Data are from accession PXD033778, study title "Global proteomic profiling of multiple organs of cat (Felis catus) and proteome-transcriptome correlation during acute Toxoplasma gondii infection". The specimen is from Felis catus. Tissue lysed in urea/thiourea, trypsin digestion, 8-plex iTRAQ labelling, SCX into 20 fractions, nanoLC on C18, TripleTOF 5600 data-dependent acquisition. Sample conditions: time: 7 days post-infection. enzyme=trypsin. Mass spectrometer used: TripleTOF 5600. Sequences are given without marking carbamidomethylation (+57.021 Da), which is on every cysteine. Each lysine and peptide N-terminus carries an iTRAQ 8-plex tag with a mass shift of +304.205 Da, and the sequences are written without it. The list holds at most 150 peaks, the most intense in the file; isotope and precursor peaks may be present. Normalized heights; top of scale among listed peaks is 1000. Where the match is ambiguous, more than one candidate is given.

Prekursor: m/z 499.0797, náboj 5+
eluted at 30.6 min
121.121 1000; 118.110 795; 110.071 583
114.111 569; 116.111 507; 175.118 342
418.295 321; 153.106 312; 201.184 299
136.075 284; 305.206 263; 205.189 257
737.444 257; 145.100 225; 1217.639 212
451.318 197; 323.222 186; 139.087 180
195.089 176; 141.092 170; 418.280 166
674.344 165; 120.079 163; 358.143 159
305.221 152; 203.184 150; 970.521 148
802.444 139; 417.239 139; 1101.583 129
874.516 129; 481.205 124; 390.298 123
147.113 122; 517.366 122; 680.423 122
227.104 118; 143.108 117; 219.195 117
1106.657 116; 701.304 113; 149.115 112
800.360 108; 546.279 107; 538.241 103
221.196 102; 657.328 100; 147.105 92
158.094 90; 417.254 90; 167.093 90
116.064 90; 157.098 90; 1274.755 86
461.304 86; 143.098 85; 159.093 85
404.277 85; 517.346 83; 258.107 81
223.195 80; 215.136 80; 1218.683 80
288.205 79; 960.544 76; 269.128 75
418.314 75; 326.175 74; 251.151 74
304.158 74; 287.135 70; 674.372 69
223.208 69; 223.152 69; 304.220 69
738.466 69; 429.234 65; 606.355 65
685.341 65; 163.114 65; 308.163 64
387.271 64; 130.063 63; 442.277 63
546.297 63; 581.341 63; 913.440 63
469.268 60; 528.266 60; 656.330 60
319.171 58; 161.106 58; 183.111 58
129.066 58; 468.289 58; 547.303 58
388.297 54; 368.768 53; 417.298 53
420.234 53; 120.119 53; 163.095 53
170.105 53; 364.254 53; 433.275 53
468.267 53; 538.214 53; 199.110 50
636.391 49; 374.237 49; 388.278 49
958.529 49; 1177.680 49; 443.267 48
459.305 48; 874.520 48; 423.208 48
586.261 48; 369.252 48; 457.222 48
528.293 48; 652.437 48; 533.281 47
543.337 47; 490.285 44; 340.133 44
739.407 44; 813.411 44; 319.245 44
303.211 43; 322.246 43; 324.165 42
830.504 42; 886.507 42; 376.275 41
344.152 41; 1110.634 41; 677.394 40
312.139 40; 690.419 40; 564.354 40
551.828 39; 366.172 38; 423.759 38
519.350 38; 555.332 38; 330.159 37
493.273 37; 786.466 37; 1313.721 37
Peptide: IVYGHLDDPAKQEIER, probability 0.99
Protein: Aconitate hydratase, mitochondrial (ACO2, A0ABI8ADN6)
Protein positions: 76-91
Measured neutral mass: 2490.362 Da
Fragment ions: 110.071 immonium H, 114.111 reporter ion, 116.111 reporter ion, 118.110 reporter ion, 120.119 reporter ion, 121.121 reporter ion, 136.075 immonium Y, 158.094 y1-NH3, 175.118 y1, 287.135 y2-NH3, 304.158 y2, 366.172 internal-HLD, 390.298 a1, 417.239 y3, 418.295 b1, 481.205 internal-HLDD, 517.366 b2, 528.266 y4-H2O, 546.279 y4, 652.437 a3, 656.330 y5-H2O, 657.328 y5-NH3, 674.344 y5, 680.423 b3, 737.444 b4, 874.516 b5, 1106.657 y6, 1177.680 y7, 1217.639 b8, 1274.755 y8